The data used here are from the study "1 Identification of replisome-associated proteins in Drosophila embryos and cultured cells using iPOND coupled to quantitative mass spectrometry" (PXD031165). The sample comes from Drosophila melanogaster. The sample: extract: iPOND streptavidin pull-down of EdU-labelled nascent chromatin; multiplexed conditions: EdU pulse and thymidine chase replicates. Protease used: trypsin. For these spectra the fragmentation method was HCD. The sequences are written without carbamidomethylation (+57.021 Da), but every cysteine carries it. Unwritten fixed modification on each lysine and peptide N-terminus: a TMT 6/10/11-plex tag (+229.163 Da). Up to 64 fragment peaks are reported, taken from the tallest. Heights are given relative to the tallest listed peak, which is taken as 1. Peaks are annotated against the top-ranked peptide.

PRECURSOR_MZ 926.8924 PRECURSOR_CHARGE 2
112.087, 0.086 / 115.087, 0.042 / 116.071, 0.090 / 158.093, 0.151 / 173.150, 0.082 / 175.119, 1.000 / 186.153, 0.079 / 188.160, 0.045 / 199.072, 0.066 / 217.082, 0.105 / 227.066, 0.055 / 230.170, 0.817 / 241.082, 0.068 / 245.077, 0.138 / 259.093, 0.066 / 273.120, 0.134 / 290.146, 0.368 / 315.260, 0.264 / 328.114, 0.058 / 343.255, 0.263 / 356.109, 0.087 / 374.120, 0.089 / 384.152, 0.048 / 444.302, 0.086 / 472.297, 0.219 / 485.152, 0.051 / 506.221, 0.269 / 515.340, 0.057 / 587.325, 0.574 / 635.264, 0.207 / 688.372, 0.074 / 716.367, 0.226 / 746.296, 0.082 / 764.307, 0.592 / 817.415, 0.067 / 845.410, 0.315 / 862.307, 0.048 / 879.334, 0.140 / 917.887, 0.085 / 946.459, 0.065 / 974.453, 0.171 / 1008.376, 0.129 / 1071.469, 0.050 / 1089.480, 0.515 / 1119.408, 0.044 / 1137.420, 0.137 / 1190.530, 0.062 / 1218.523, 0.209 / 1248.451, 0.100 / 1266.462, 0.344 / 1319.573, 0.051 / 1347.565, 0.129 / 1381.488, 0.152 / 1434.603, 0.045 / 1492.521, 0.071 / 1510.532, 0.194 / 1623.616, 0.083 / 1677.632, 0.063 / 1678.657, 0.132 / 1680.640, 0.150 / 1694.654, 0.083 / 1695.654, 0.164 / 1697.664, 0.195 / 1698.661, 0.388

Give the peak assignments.
imm(R-NH3) (112.087); y1-NH3 (158.093); y1 (175.119); internal ES-H2O (199.072); internal ES (217.082); internal ED-H2O (227.066); cleaved tag (230.170); internal EE-H2O (241.082); internal ED (245.077); internal EE (259.093); y2-NH3 (273.120); y2 (290.146); a1 (315.260); b1 (343.255); internal EDE-H2O (356.109); internal EDE (374.120); a2 (444.302); b2 (472.297); y4 (506.221); b3 (587.325); y5 (635.264); a4 (688.372); b4 (716.367); y6-H2O (746.296); y6 (764.307); a5 (817.415); b5 (845.410); y7-NH3 (862.307); y7 (879.334); precursor-H2O++ (917.887); a6 (946.459); b6 (974.453); y8 (1008.376); b7-H2O (1071.469); b7 (1089.480); y9-H2O (1119.408); y9 (1137.420); a8 (1190.530); b8 (1218.523); y10-H2O (1248.451); y10 (1266.462); a9 (1319.573); b9 (1347.565); y11 (1381.488); b10 (1434.603); y12-H2O (1492.521); y12 (1510.532); b12 (1678.657)

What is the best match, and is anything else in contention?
{"LEDEEEDEESEDR": "firm, 99%"}

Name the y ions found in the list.
y1, y2, y4, y5, y6, y7, y8, y9, y10, y11 and y12.

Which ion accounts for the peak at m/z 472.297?
m/z 472.297 = b2; the first 2 residues (LE), charge 1+.